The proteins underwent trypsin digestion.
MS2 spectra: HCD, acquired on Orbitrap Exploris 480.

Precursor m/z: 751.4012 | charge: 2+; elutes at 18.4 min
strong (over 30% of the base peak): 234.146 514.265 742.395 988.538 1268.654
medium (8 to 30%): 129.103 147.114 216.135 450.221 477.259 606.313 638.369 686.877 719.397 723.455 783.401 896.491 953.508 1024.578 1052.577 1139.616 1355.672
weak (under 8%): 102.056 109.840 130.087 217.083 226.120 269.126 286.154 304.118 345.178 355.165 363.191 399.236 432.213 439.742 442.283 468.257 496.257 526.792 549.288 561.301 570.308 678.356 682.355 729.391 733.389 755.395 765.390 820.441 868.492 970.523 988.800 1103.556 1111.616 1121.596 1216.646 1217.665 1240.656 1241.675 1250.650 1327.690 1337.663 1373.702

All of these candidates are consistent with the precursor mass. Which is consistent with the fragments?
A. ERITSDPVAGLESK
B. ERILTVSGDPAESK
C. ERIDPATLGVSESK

Candidate C: ERIDPATLGVSESK. Series b and y, matched ions: 13 for A, 13 for B and 27 for C.

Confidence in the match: firm
Annotated peaks:
147.11	y1
234.15	y2
363.19	y3
450.22	y4
549.29	y5
606.31	y6
719.40	y7
820.44	y8
988.54	y10
1103.56	y11
1216.65	y12
686.88	y13(2+)
286.15	b2
399.24	b3
514.27	b4
682.36	b6
783.40	b7
896.49	b8
953.51	b9
477.26	b9(2+)
1052.58	b10
526.79	b10(2+)
1139.62	b11
570.31	b11(2+)
1268.65	b12
1355.67	b13
678.36	b13(2+)
129.10	y1-18
130.09	y1-17
216.14	y2-18
345.18	y3-18
432.21	y4-18
970.52	y10-18
269.13	b2-17
496.26	b4-18
765.39	b7-18
439.74	b8-18(2+)
468.26	b9-18(2+)
1121.60	b11-18
561.30	b11-18(2+)
1250.65	b12-18
1337.66	b13-18
102.06	a1
868.49	a8
1024.58	a10
1111.62	a11
1240.66	a12
1327.69	a13
742.40	prec-18(2+)
217.08	internal SE
304.12	internal SES